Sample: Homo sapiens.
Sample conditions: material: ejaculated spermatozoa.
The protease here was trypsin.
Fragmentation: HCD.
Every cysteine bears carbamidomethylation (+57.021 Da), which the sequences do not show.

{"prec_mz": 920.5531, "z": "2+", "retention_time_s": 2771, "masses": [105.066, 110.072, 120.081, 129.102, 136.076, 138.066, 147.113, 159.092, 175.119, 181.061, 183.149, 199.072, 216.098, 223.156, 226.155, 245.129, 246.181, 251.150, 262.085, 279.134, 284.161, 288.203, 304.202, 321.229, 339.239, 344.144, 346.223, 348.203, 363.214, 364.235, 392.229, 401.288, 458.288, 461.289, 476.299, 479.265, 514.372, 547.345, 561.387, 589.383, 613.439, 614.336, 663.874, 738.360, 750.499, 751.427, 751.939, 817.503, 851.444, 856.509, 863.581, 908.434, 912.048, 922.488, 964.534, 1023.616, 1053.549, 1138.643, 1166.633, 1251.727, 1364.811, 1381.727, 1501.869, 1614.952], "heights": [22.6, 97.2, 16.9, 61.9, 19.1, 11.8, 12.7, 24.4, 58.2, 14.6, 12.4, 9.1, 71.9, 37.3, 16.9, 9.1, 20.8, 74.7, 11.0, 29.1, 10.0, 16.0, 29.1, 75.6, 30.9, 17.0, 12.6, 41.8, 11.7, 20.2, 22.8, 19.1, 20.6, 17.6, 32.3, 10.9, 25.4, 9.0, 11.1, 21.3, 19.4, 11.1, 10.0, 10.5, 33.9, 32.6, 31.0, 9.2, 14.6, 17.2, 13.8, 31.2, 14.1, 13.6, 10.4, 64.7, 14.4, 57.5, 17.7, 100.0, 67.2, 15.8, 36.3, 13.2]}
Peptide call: KPLHLLDCIHVLLIR
Confidence: near certain, 99%
Modifications: only the fixed ones; Theoretical neutral mass: 1839.0917 Da; Precursor mass error: -0.0 ppm; Bonds covered: 14 of 14; Source protein: Nuclear pore complex protein Nup155 (NUP155, O75694); Organism: Homo sapiens; Stretches of unproven order: none
Fragment annotation:
175.119 → y1
288.203 → y2
401.288 → y3
514.372 → y4
613.439 → y5
750.499 → y6
863.581 → y7
1023.616 → y8
1138.643 → y9
1251.727 → y10
1364.811 → y11
1501.869 → y12
1614.952 → y13
856.509 → y14++
226.155 → b2
339.239 → b3
476.299 → b4
589.383 → b5
614.336 → b10++
663.874 → b11++
321.229 → b3-H2O
458.288 → b4-H2O
561.387 → a5
912.048 → parent-NH3++
223.156 → internal LH-CO
251.150 → internal LH
348.203 → internal PLH
364.235 → internal LHL
461.289 → internal PLHL
479.265 → internal HLLD
110.072 → H immonium